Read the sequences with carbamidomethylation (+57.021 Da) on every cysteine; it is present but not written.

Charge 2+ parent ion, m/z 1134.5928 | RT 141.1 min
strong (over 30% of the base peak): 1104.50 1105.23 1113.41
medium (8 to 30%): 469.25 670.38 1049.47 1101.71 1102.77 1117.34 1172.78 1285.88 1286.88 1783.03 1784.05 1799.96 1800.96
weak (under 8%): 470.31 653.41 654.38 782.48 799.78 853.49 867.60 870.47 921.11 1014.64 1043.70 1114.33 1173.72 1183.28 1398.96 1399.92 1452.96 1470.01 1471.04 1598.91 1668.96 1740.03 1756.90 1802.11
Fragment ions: 469.25 -> y_4 | 867.60 -> y_7 +RQN | 1014.64 -> y_8 +F | 1101.71 -> y_9 +S | 1172.78 -> y_10 +A | 1285.88 -> y_11 +L | 1398.96 -> y_12 +I | 1470.01 -> y_13 +A | 1598.91 -> y_14 +E | 1049.47 -> y_19(2+) | 670.38 -> b_6 | 870.47 -> b_8 +EA | 1799.96 -> b_16 | 1452.96 -> y_13-NH3 | 653.41 -> b_6-NH3 | 782.48 -> b_7-NH3 | 853.49 -> b_8-NH3 | 1668.96 -> b_15-NH3 | 1783.03 -> b_16-NH3 | 470.31 -> y_4 13C | 1102.77 -> y_9 13C | 1173.72 -> y_10 13C | 1286.88 -> y_11 13C | 1399.92 -> y_12 13C | 1471.04 -> y_13 13C | 1784.05 -> b_16-NH3 13C | 1800.96 -> b_16 13C
Peptide: (carb)-QGAEQIEAILASFRQNPPQK
Assignment confidence: 80%

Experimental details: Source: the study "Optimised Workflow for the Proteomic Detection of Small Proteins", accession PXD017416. The sample was sourced from Bacillus subtilis subsp. subtilis str. 168. The sample: strain: 168 trp+; material: cells; extract: Lys-C digest; method: LTQ Orbitrap Elite, CID. Fragmentation was done with CID. Fragment m/z values are accurate only to about 0.5.